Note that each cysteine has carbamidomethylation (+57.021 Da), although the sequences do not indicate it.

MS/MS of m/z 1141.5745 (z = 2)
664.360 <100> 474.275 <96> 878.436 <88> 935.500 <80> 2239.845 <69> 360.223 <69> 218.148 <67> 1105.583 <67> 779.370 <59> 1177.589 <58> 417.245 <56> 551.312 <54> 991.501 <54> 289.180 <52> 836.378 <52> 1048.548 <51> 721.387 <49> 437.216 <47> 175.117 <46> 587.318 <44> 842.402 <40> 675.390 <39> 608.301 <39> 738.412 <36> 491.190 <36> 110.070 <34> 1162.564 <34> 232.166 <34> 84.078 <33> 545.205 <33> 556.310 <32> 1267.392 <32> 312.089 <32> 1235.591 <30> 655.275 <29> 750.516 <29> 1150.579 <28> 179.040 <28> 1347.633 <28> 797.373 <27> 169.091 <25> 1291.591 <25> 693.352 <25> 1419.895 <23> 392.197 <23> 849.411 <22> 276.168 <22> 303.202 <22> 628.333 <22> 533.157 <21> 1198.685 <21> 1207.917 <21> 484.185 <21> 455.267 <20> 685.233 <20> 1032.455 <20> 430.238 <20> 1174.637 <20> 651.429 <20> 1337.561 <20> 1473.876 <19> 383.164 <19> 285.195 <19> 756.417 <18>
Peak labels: y3 at 360.22; y4 at 417.25; y5 at 474.28; b9 at 878.44; y9 at 991.50; b11 at 1048.55; b12 at 1105.58; b13 at 1162.56; y13 at 1291.59
Likeliest peptide: APVQNEAPALGGGEYQEPGGNVK (strong)
Modified residues: none
Calculated monoisotopic mass: 2281.0975 Da
Precursor mass error: +16.2 ppm
Cleavages seen: 9 of 22
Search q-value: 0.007
Order not fixed by the main ion series: A1-A9, Y15-P18, N21-K23

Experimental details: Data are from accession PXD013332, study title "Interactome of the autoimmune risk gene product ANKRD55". Sample organism: Homo sapiens. Conditions of this sample: strain: HEK293; material: cells; genotype: overexpression of FLAG-ANKRD55 isoform 001; extract: total protein extract, FLAG immunoprecipitate; method: nanoLC-MS/MS, LTQ Orbitrap XL, DDA CID. Protein cleavage by trypsin. The spectra were recorded with CID fragmentation.